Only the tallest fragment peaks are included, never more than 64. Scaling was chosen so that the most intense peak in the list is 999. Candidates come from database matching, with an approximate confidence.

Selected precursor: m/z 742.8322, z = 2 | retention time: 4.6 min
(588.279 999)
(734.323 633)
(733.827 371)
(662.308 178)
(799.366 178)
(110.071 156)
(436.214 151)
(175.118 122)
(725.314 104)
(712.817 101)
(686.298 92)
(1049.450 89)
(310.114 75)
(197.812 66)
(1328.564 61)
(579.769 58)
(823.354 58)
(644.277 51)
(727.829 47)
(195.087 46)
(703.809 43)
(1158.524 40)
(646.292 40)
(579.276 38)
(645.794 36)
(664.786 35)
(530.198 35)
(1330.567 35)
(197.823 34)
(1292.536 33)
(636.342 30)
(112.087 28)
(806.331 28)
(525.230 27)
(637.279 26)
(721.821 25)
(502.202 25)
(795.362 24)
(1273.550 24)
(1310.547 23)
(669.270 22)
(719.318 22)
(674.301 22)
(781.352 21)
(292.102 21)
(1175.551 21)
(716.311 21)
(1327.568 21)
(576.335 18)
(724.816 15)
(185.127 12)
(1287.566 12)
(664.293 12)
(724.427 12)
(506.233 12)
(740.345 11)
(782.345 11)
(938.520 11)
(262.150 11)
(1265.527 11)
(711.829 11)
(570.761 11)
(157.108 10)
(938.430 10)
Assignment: HGDGYRHPESSSR - firm
Molecular formula: C60H89N23O22; Calculated monoisotopic mass: 1483.6553 Da; Cleavages seen: 9 of 12; Source protein: ATP-dependent RNA helicase DDX42 (DDX42, Q86XP3); Position in protein: 840-852; Organism: Homo sapiens; Stretches of unproven order: G4-Y5, P8-E9
Annotated peaks:
ion	m/z
imm. H	110.071
imm. R-NH3	112.087
y1-H2O	157.108
y1	175.118
b2	195.087
y2	262.150
b3-H2O	292.102
b3	310.114
y4	436.214
a5	502.202
b9++	525.230
b5	530.198
y10-H2O++	579.276
y10-NH3++	579.769
y10++	588.279
y11-NH3++	637.279
y11++	645.794
y11++ M+1	646.292
y6	662.308
b6-NH3	669.270
y12++	674.301
b6	686.298
precursor-H2O++	733.827
precursor-NH3++	734.323
y7-H2O	781.352
y7-NH3	782.345
a7	795.362
y7	799.366
b7-NH3	806.331
b7	823.354
b9	1049.450
y10-NH3	1158.524
y10	1175.551
y11-NH3	1273.550
b12-H2O	1292.536
b12	1310.547
y12-NH3	1330.567

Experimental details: Species: Homo sapiens. Experimental condition: strain: HEK293; material: cells; extract: total proteome; method: SILAC labelling; fraction: 07. The protein sample was treated with trypsin for digestion. The data were collected using HCD fragmentation.